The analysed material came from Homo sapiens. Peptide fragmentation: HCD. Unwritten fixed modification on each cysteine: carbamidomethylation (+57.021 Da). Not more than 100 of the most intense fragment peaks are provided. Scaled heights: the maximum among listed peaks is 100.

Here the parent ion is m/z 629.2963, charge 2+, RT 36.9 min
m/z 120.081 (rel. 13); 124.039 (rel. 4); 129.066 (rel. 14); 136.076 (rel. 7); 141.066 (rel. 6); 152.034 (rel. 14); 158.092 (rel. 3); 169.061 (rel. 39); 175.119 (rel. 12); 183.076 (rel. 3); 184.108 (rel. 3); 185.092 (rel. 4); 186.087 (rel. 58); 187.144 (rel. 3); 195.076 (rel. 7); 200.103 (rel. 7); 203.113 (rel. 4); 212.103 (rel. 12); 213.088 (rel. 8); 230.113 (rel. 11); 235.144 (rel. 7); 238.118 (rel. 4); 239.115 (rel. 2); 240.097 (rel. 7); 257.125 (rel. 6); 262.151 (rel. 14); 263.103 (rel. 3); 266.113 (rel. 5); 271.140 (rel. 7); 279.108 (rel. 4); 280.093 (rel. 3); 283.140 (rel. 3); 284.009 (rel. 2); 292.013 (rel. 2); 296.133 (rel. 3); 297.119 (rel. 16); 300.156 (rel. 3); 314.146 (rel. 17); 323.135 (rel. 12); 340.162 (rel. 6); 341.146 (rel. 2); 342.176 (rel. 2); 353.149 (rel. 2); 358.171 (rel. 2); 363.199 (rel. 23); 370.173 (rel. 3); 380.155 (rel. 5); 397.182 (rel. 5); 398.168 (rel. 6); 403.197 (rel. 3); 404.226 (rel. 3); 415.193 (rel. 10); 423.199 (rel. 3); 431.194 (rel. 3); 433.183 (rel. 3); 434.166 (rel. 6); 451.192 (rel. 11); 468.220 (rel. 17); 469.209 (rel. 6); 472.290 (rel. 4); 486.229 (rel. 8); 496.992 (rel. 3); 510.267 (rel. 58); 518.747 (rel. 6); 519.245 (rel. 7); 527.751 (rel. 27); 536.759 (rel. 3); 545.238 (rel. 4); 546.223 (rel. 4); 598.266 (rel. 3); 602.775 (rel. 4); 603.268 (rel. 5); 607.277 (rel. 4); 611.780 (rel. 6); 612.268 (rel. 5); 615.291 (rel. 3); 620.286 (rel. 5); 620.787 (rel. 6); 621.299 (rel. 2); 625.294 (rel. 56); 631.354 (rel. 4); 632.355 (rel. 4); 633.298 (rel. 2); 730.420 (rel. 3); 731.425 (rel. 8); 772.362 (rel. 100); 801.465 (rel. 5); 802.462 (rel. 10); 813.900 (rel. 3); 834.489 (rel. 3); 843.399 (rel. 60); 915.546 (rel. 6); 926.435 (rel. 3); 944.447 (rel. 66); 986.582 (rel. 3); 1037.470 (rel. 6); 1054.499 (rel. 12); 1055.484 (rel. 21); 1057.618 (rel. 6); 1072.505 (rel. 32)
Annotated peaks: y(1) 175.12, y(2) 262.15, y(3) 363.20, y(4) 510.27, y(5) 625.29, y(6) 772.36, y(7) 843.40, y(8) 944.45, y(9) 1072.51, y(9) 2+ 536.76, b(2) 186.09, b(3) 314.15, b(4) 415.19, b(5) 486.23, b(6) 633.30, y(8)-H2O 926.44, y(9)-H2O 1054.50, y(9)-NH3 1055.48, y(9)-H2O 2+ 527.75, b(2)-NH3 169.06, b(3)-H2O 296.13, b(3)-NH3 297.12, b(4)-H2O 397.18, b(4)-NH3 398.17, b(5)-H2O 468.22, b(5)-NH3 469.21, b(6)-H2O 615.29, a(2) 158.09, p-H2O 2+ 620.29, p-NH3 2+ 620.79, int. QT-H2O 212.10, int. QT 230.11, int. QQ 257.13, int. FD 263.10, int. QQT-H2O 340.16, int. QQT 358.17, Imm-F 120.08
Assignment: GQQTAFDFTSR
Match probability: 0.99
Mods: none
Theoretical neutral mass: 1256.5786 Da
Error: -0.4 ppm
Backbone bonds with an ion: 9 of 10
Protein match: LLGL scribble cell polarity complex component 2 (LLGL2, Q6P1M3)
Protein positions: 321-331
Residues whose order the peaks leave open: G1-Q2